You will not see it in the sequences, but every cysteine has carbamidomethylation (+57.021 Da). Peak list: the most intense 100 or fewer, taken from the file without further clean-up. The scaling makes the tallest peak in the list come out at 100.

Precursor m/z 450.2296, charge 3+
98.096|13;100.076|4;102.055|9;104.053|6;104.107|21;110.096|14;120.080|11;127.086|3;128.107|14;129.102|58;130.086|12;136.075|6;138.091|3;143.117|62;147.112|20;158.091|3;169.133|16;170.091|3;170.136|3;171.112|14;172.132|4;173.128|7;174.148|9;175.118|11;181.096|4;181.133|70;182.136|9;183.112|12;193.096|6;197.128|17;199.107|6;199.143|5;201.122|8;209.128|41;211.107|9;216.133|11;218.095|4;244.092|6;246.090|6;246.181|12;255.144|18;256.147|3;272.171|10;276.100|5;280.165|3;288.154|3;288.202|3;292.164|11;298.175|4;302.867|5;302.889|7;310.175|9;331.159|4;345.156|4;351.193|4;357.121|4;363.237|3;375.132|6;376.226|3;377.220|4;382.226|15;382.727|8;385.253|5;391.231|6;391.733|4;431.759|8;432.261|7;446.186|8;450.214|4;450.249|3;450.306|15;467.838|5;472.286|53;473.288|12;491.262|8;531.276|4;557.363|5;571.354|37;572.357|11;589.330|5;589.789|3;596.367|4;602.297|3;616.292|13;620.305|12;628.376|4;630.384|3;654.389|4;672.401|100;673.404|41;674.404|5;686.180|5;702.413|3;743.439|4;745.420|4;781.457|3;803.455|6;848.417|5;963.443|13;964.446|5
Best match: GLSKDDIENMVK, probability 0.99
Modifications: none; Cleavages seen: 9 of 11; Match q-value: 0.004; Taxon: Mus musculus; Neutral mass: 1347.667 Da; Specificity: one end was not made by the enzyme; Order not fixed by the main ion series: G1-L2, S3-K4
What each peak is: 102.055: immonium E; 104.053: immonium M; 129.102: y1-H2O; 130.086: y1-NH3; 143.117: a2; 147.112: y1; 171.112: b2; 246.181: y2; 377.220: y3; 491.262: y4; 589.789: y10(2+); 602.297: y5-H2O; 616.292: b6; 620.305: y5; 848.417: y7; 963.443: y8; 964.446: y8 M+1

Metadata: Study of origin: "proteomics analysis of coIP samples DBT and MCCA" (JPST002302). Organism(s): Mus musculus. Conditions of this sample: treatment: anti-DBT antibody pull-down. Proteolysis was carried out with trypsin. Spectra were acquired by HCD fragmentation; the instrument was Q Exactive.